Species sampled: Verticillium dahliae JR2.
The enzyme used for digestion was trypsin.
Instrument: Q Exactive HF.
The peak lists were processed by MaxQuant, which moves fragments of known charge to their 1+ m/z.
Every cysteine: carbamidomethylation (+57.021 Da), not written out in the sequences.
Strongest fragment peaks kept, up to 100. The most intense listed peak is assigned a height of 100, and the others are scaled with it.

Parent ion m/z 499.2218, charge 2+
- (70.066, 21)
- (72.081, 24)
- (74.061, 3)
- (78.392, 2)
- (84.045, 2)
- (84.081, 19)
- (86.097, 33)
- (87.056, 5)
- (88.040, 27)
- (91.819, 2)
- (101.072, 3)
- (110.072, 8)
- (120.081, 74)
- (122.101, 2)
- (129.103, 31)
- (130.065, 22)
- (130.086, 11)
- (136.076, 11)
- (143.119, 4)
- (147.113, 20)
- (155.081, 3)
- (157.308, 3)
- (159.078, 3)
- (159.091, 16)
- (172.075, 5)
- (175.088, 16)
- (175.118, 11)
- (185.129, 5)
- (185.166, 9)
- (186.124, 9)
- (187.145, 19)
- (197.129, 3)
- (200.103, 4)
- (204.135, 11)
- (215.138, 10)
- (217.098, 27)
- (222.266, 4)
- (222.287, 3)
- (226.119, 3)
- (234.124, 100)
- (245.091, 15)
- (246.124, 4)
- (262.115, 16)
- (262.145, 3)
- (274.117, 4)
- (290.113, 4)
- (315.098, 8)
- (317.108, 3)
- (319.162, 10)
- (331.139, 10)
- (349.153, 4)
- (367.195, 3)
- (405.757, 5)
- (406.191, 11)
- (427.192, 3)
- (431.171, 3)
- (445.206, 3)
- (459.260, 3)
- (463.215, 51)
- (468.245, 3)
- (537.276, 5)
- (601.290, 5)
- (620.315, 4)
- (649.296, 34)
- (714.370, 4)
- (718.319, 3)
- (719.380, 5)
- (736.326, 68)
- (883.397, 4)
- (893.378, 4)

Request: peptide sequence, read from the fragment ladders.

The neutral mass calculated from the precursor m/z 499.2218 and charge 2+ is 996.429 Da.

y fragments, read from the C-terminus, starting with one water and one proton (19.018):
y1 147.113: +128.095 = K
y3 319.162: +172.049 = a gap that may be D + G (this step gives no order)
y4 406.191: +87.029 = S
y5 463.215: +57.024 = G
y6 649.296: +186.081 = W
y7 736.326: +87.030 = S
y8 883.397: +147.071 = F
Whole peptide (MH+) minus the last y ion: 114.04 = N

Combined: NFSWGS[172.049]K. These steps give only the mass of each gap.

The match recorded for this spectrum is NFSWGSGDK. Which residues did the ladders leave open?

GD accounts for the 172.049 gap (calc. 172.048).
Whole peptide: calculated 996.430 Da, measured 996.429.

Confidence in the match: 0.99
Assigned peaks: 84.081 is imm. K-NH3; 87.056 is a1; 88.040 is imm. D; 120.081 is imm. F; 129.103 is y1-H2O; 130.086 is y1-NH3; 147.113 is y1; 159.091 is imm. W; 234.124 is a2; 245.091 is b2-NH3; 246.124 is internal SW-CO; 274.117 is internal SW; 317.108 is internal GSGD; 319.162 is y3; 331.139 is b3-H2O; 349.153 is b3; 406.191 is y4; 445.206 is y5-H2O; 463.215 is y5; 649.296 is y6; 718.319 is y7-H2O; 736.326 is y7; 883.397 is y8